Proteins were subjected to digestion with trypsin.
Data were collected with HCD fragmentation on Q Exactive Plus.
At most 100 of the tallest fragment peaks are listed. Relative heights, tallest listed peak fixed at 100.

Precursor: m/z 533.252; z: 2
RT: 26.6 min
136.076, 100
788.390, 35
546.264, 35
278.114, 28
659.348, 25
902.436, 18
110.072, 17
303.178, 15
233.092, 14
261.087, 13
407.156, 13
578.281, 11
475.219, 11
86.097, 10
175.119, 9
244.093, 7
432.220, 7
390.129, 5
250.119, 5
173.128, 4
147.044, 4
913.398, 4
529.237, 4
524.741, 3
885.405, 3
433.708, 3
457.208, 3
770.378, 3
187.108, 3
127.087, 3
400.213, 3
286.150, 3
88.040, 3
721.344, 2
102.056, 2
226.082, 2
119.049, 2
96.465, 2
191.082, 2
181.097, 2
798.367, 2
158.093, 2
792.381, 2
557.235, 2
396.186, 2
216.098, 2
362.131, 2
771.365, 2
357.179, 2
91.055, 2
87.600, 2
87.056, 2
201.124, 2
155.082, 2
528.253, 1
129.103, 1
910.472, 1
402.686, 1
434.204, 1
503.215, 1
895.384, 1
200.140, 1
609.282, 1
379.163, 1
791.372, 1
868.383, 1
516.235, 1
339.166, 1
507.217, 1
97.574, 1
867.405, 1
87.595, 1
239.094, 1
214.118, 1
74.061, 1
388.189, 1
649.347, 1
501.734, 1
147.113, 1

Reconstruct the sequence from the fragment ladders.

In neutral form, the 2+ precursor at m/z 533.252 has a mass of 1064.489 Da.

y series, reading in from the C-terminus, initial value water plus a proton (19.018):
y1 175.119: +156.101 = R
y2 303.178: +128.059 = Q
y3 432.220: +129.042 = E
y4 546.264: +114.044 = N
y5 659.348: +113.084 = L/I
y6 788.390: +129.042 = E
y7 902.436: +114.046 = N
From the end of the y ladder to the whole peptide (MH+): 163.06 = Y

We read the b series from the N-terminus, starting from a proton (1.007):
b2 278.114: +277.107 = a gap consistent with N + Y
b3 407.156: +129.042 = E

The spectrum matches YNELNEQR, whose calculated mass is 1064.489 Da. The steps do not tell L from I, so the letters chosen there are not shown by the ladders.

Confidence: 0.99
Ions assigned:
m/z 86.097: imm L/I
m/z 87.056: imm N
m/z 102.056: imm E
m/z 136.076: imm Y
m/z 158.093: y1-NH3
m/z 175.119: y1
m/z 216.098: internal NE-CO
m/z 226.082: internal NE-H2O
m/z 244.093: internal NE
m/z 250.119: a2
m/z 261.087: b2-NH3
m/z 278.114: b2
m/z 286.150: y2-NH3
m/z 303.178: y2
m/z 339.166: internal NEL-H2O
m/z 357.179: internal NEL
m/z 379.163: a3
m/z 390.129: b3-NH3
m/z 407.156: b3
m/z 432.220: y3
m/z 503.215: b4-NH3
m/z 524.741: parent-NH3^2+
m/z 528.253: y4-H2O
m/z 529.237: y4-NH3
m/z 546.264: y4
m/z 659.348: y5
m/z 770.378: y6-H2O
m/z 771.365: y6-NH3
m/z 788.390: y6
m/z 885.405: y7-NH3
m/z 902.436: y7